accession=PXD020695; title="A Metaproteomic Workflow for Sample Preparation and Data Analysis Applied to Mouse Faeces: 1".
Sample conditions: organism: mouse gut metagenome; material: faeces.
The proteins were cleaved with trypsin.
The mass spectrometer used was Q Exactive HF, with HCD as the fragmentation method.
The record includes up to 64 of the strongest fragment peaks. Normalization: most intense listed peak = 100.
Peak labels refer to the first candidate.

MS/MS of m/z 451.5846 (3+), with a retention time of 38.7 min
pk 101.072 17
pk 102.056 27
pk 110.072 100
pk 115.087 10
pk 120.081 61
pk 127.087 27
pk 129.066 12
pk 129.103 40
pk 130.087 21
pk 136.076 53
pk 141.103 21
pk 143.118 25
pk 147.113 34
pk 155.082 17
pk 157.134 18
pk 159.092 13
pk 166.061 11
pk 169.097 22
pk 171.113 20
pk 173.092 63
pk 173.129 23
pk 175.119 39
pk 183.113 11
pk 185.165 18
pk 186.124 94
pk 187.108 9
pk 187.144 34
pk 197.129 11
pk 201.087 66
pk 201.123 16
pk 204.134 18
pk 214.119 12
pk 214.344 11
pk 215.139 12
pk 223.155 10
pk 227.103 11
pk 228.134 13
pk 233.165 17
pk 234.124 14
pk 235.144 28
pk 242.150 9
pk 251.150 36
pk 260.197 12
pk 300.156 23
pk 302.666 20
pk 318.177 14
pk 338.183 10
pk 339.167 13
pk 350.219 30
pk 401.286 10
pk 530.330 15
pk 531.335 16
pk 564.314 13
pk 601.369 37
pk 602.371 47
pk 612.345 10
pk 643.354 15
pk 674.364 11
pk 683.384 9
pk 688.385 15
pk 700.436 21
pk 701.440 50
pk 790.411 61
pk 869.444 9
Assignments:
147.11 y(1)
204.13 y(2)
318.18 y(3)
564.31 y(5)
790.41 y(7)
214.12 b(2)
129.10 y(1)-H2O
130.09 y(1)-NH3
187.11 y(2)-NH3
643.35 b(6)-NH3
186.12 a(2)
350.22 int. VLH
102.06 E immonium
110.07 H immonium
120.08 F immonium
Proposed peptide: NVVLHPEFVNGK (very high, 99%)
Mods: none
Theoretical neutral mass: 1351.7248 Da
Backbone bonds with an ion: 6 of 11
Measured neutral mass: 1351.732 Da